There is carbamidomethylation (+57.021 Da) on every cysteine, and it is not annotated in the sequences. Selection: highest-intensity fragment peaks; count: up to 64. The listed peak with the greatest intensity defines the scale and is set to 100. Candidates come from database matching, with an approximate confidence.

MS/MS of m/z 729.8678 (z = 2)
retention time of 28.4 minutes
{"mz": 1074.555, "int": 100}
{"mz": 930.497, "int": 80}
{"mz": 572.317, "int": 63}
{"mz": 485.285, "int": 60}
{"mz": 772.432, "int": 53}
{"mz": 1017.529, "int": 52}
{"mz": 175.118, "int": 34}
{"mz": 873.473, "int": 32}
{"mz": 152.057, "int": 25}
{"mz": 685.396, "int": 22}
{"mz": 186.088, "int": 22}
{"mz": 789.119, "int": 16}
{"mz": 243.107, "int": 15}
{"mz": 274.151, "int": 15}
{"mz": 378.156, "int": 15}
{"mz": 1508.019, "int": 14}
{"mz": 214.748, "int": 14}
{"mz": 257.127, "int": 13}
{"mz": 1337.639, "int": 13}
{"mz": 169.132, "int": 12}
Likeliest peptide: AAGGQGSGTSLSPAAAR
Match confidence: high, 99%
Other possibilities: none in contention
Modifications: none | Formula: C58H99N21O23 | Share of listed intensity explained: 81% | Bond coverage: 10 of 16 | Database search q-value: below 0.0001 | Taxon: Cupriavidus metallidurans
Assignments: {"y1 +R": 175.118, "y5": 485.285, "y6 +S": 572.317, "y7 +L": 685.396, "y8 +S": 772.432, "y9 +T": 873.473, "y10 +G": 930.497, "y11 +S": 1017.529, "y12 +G": 1074.555, "b4": 257.127, "int(GQ)": 186.088, "int(GGQ)": 243.107}

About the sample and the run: The origin of the sample is Cupriavidus metallidurans CH34. Conditions of this sample: medium: Tris-buffered mineral salt medium with sodium gluconate. Protein digestion was performed with trypsin. Precursors were fragmented using HCD; instrument: Orbitrap Exploris 480.